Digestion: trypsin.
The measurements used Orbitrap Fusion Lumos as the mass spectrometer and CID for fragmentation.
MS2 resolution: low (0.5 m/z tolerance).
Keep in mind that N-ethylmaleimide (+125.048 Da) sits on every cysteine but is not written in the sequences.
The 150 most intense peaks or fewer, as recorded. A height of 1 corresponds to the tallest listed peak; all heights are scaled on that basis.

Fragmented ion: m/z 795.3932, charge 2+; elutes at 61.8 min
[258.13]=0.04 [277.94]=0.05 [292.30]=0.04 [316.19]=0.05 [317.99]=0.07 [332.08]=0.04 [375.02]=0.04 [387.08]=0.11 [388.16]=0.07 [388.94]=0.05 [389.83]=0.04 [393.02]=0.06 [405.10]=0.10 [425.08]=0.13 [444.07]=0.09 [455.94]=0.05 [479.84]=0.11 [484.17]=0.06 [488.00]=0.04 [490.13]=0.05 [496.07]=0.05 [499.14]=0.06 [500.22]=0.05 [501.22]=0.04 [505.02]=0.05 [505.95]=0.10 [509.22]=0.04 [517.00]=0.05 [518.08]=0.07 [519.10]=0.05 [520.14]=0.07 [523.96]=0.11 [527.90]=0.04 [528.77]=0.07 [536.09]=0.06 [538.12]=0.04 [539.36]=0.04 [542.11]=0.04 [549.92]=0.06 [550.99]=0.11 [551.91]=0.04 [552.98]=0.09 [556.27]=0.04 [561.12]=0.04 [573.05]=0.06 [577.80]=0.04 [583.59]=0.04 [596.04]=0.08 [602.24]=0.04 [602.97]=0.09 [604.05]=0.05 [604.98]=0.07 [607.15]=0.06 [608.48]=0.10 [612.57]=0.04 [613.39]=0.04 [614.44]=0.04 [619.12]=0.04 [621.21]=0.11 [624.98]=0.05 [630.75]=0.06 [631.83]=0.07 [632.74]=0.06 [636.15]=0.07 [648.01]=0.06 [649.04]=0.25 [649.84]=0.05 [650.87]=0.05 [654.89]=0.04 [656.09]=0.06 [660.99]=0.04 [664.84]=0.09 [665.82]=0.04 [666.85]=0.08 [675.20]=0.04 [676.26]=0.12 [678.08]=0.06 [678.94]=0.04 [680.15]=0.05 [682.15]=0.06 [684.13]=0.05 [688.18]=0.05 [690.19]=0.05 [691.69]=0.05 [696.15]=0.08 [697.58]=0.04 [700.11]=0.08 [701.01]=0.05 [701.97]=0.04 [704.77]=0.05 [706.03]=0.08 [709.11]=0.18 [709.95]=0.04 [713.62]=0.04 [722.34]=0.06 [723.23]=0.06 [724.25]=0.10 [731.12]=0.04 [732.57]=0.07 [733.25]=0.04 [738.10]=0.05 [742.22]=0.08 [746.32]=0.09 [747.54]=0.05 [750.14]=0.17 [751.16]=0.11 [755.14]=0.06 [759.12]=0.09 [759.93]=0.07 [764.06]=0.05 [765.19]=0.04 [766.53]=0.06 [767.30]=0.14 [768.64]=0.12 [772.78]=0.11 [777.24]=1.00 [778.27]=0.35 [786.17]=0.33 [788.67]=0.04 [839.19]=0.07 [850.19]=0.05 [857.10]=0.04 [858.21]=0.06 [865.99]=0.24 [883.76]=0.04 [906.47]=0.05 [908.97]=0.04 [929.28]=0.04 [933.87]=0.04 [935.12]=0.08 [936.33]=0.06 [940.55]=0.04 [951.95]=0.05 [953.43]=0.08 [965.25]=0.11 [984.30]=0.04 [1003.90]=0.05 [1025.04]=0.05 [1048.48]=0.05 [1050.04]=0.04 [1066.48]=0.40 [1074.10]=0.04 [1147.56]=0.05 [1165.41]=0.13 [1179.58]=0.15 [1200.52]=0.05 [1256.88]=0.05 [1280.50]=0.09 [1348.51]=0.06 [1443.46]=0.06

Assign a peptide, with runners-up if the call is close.
GDHTLTVDNLVYDK, 0.99

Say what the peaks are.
[(393.02, "b4-H2O"), (425.08, "y3"), (496.07, "a5"), (505.95, "b5-H2O or y4-H2O"), (523.96, "b5 or y4"), (607.15, "b6-H2O"), (664.84, "b12(2+)"), (709.11, "y12(2+)"), (724.25, "b7"), (733.25, "y6-H2O"), (786.17, "parent-H2O(2+)"), (839.19, "b8"), (965.25, "y8"), (1066.48, "y9"), (1165.41, "b11"), (1179.58, "y10"), (1280.50, "y11"), (1443.46, "b13")]

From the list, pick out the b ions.
b7, b8, b11, b12 and b13.

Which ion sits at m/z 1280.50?
The ion observed at m/z 1280.50 is y11. It represents the last 11 residues (TLTVDNLVYDK), charge 1+.